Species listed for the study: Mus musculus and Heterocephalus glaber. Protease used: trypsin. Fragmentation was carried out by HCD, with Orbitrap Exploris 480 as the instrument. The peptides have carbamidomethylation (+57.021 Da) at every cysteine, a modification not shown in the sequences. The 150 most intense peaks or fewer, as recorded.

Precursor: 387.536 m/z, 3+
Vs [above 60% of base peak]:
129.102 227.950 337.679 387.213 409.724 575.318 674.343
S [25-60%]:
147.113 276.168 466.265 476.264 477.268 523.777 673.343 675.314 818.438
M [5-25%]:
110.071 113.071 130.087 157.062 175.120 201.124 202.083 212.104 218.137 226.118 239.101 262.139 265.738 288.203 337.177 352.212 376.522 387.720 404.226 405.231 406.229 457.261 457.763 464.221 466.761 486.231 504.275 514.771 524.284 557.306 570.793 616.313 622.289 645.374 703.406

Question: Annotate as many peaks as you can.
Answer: 147.113 is y1+, 262.139 is y2+, 504.275 is y4+, 575.318 is y5+, 703.406 is y6+, 352.212 is y6++, 818.438 is y7+, 409.724 is y7++, 466.265 is y8++, 523.777 is y9++, 129.102 is y1-H2O+, 130.087 is y1-NH3+, 557.306 is y5-H2O+, 457.261 is y8-H2O++, 514.771 is y9-H2O++, 202.083 is a2+, 457.763 is y8-H2O++ iso1

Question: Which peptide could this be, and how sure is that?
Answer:
1. NDLDKANKDK, probability 0.99

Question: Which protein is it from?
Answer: Phosphatidylinositol 3,4,5-trisphosphate 3-phosphatase and dual-specificity protein phosphatase PTEN (Pten, O08586, Mus musculus), residues 323 to 332; the same sequence is also encoded elsewhere (other genes: 3).

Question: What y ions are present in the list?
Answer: y1, y2, y4, y5, y6, y7, y8 and y9.

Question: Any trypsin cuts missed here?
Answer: 2, namely after K5 and K8.